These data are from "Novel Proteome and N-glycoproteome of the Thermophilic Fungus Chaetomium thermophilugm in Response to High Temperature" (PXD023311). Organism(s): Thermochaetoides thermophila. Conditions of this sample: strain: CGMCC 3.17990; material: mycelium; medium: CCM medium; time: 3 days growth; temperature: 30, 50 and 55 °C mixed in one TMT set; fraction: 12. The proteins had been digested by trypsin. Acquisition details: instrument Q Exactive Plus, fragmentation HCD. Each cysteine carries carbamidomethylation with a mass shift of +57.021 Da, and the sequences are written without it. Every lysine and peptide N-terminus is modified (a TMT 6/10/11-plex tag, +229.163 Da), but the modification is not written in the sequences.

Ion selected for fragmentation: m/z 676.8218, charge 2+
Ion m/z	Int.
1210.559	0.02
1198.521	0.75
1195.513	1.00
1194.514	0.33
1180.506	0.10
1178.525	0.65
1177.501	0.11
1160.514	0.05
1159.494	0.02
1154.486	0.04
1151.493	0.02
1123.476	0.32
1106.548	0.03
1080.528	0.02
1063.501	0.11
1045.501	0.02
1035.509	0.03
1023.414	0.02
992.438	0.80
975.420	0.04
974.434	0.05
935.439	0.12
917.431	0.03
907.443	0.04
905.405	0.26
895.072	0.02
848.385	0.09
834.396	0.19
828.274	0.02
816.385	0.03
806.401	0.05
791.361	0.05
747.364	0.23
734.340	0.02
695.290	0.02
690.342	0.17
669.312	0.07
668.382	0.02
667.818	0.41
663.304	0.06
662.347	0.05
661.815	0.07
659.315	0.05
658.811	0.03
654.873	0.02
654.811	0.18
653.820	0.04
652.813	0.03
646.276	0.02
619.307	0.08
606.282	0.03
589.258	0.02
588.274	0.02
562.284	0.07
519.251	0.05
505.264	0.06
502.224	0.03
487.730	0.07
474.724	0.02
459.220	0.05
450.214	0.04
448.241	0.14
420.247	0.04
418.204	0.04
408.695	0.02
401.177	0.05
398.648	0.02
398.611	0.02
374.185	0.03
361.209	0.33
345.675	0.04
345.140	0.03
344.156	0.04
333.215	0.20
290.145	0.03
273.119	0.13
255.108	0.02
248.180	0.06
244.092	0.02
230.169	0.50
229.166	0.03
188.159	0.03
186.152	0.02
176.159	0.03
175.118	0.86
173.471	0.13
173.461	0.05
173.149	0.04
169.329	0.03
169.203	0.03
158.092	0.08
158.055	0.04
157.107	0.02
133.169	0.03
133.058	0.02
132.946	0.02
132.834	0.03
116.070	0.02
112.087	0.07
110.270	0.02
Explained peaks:
175.118 y1
290.145 y2
418.204 y4
519.251 y5
606.282 y6
663.304 y7
734.340 y8
791.361 y9
848.385 y10
905.405 y11
992.438 y12
361.209 b1
448.241 b2
505.264 b3
562.284 b4
619.307 b5
690.342 b6
747.364 b7
834.396 b8
935.439 b9
1063.501 b11
1178.525 b12
157.107 y1-H2O
158.092 y1-NH3
273.119 y2-NH3
344.156 y3-NH3
401.177 y4-NH3
502.224 y5-NH3
588.274 y6-H2O
589.258 y6-NH3
646.276 y7-NH3
974.434 y12-H2O
816.385 b8-H2O
917.431 b9-H2O
1160.514 b12-H2O
333.215 a1
420.247 a2
662.347 a6
806.401 a8
907.443 a9
1035.509 a11
667.818 precursor-H2O^2
244.092 int. GAD
345.140 int. TGAD
112.087 R-NH3 immonium
230.169 intact tag
Peptide call: MSGGGAGSTGADR - confident, 99%
Modified residues: only the fixed ones
Precursor mass error: -4.6 ppm
Source protein: Uncharacterized protein (CTHT_0033390, G0S5R9)